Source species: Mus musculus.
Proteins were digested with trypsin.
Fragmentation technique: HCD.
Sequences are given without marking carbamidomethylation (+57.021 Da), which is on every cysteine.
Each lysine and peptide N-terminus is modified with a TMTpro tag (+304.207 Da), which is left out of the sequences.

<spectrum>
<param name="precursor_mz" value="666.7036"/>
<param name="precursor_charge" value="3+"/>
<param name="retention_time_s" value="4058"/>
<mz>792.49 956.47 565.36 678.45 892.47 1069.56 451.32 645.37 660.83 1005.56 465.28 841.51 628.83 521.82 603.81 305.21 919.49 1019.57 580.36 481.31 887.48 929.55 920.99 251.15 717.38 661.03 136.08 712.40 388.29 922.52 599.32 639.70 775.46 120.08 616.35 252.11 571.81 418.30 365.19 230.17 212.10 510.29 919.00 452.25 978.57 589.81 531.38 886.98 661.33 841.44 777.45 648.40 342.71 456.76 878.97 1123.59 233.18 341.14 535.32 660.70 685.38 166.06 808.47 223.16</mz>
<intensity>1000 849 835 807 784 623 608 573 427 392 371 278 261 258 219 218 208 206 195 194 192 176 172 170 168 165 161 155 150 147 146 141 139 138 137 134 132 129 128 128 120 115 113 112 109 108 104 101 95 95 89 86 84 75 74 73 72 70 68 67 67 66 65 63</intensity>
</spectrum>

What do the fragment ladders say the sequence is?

Precursor: m/z 666.7036; charge: 3+; neutral mass: 1997.089 Da.

y series | from C-terminus | start H2O + H+ (19.018):
y1 451.32: +432.30 = K(+304.21)
y2 565.36: +114.04 = N
y3 678.45: +113.09 = L/I
y4 792.49: +114.04 = N
y5 929.55: +137.06 = H
The whole peptide (MH+) lies 1068.55 above the last y ion, matching an open gap

b fragments, read from the N-terminus, starting with one proton (1.007):
b1 452.25: +451.24 = M(+15.99) with the terminal +304.21
b2 599.32: +147.07 = F
b3 712.40: +113.08 = L/I
b4 841.44: +129.04 = E
b5 956.47: +115.03 = D
b6 1069.56: +113.09 = L/I

With a calculated mass of 1997.090 Da, M(ox)FIEDLHNLNK is the matched peptide. These steps cannot tell L from I.

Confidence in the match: firm
Matched peaks: 792.49 [y4]; 956.47 [b5]; 565.36 [y2]; 678.45 [y3]; 892.47 [b5-CH4SO]; 1069.56 [b6]; 451.32 [y1]; 645.37 [p-CH4SO+++]; 660.83 [b8++]; 1005.56 [b6-CH4SO]; 465.28 [y5++]; 521.82 [y6++]; 603.81 [b7++]; 305.21 [whole tag]; 929.55 [y5]; 251.15 [int. LH]; 717.38 [b9++]; 661.03 [p-NH3+++]; 712.40 [b3]; 599.32 [b2]; 775.46 [y4-NH3]; 120.08 [imm F]; 252.11 [int. HN]; 365.19 [int. LHN]; 452.25 [b1]; 841.44 [b4]; 777.45 [b4-CH4SO]; 648.40 [b3-CH4SO]; 456.76 [y5-NH3++]; 535.32 [b2-CH4SO]; 660.70 [p-H2O+++]; 223.16 [int. LH-CO]